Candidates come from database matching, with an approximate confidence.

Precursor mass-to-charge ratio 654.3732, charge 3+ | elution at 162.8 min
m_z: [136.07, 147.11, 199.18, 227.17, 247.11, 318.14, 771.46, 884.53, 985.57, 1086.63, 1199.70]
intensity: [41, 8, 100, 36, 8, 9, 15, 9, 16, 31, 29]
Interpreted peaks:
147.11: y1
771.46: y6
884.53: y7
985.57: y8
1086.63: y9
1199.70: y10
227.17: b2
199.18: a2
136.07: Y immonium
Peptide matches:
#1 IIYTAAELTTIFNHIIK - strong
Calculated monoisotopic mass: 1960.1033 Da
Bond coverage: 7 of 16
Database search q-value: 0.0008
Protein's organism: Saccharomyces cerevisiae
Neutral mass: 1960.098 Da
Order not fixed by the main ion series: Y3-E7, F12-I16

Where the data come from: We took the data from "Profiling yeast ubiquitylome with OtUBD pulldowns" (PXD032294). Sampled organism(s): Saccharomyces cerevisiae. Proteolysis: trypsin. The mass spectrometer used for acquisition was Q Exactive.